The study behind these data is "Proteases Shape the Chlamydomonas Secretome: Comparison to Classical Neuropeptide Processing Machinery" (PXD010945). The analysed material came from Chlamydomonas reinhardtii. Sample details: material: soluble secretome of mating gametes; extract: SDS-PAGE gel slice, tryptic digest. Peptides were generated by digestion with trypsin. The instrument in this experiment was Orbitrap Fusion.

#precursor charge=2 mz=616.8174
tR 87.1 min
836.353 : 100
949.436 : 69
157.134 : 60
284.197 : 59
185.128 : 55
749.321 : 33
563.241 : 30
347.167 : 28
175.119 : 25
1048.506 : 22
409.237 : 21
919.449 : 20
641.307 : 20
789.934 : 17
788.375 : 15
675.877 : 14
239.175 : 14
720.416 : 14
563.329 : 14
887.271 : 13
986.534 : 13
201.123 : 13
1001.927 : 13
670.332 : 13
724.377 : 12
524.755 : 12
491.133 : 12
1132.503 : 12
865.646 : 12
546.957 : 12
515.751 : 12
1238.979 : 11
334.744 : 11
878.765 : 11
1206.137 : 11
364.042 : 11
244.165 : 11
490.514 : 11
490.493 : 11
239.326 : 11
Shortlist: {"ALVLSWTDGDR": 0.99}
Elemental formula: C54H85N15O18
Calculated mass: 1231.6197 Da
Bonds covered: 7 of 10
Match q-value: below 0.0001
Protein match: CBM20 domain-containing protein (CHLRE_09g415600v5, A0A2K3DFZ3)
Protein positions: 150-160
Measured neutral mass: 1231.620 Da
Labelled peaks: 157.134 = a2 | 175.119 = y1 | 185.128 = b2 | 201.123 = internal-LS | 284.197 = b3 | 347.167 = y3 | 515.751 = y9-H2O++ | 524.755 = y9++ | 563.241 = y5 | 749.321 = y6 | 836.353 = y7 | 949.436 = y8 | 1048.506 = y9